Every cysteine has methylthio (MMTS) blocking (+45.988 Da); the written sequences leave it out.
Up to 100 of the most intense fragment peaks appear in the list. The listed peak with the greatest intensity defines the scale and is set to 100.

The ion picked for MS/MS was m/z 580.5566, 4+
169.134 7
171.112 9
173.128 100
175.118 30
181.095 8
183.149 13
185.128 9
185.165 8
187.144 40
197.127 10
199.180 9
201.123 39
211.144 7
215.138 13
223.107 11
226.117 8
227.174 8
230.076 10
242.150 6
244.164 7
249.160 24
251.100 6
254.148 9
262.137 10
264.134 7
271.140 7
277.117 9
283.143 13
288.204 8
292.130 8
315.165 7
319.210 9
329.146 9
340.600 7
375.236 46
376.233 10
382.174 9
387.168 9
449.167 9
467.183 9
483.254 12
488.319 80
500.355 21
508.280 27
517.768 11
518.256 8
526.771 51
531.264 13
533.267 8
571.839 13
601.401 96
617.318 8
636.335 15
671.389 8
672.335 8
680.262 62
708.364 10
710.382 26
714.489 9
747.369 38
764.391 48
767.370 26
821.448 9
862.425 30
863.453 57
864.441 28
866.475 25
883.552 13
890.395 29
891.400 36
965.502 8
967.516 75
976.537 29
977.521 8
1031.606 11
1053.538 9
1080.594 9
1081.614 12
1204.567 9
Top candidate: KAEHIISGESYQLVQQFVDK (90%)
Modified residues: none
Formula: C104H163N27O33
Precursor error: +2.9 ppm
Explained intensity: 22%
Bonds covered: 8 of 19
Protein's organism: Saccharomyces cerevisiae
Precursor neutral mass: 2318.197 Da
Peak identities: 262.14 -> y2, 483.25 -> b9^2+, 508.28 -> y4, 517.77 -> b10-18^2+, 518.26 -> b10-17^2+, 526.77 -> b10^2+, 636.34 -> y5, 672.34 -> b12^2+, 747.37 -> y6-17, 764.39 -> y6, 862.43 -> y15-17^2+, 863.45 -> y7, 965.50 -> b9, 976.54 -> y8

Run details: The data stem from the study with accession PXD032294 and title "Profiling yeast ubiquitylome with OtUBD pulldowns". organism=Saccharomyces cerevisiae. The study tests an affinity resin built from a high-affinity ubiquitin-binding domain (OtUBD) for enriching ubiquitylated proteins from budding yeast lysates. One experiment compares OtUBD resin with a control resin under native and denaturing lysis. A second compares OtUBD-enriched ubiquitylomes of wild-type yeast with E3 ligase deletion strains (bre1Δ, pib1Δ) by label-free quantitation. Sample conditions: material: whole cell lysate, affinity pulldown eluate; medium: YPD; time: mid-exponential phase. Digestion of the proteins employed trypsin. MS/MS acquired on Q Exactive.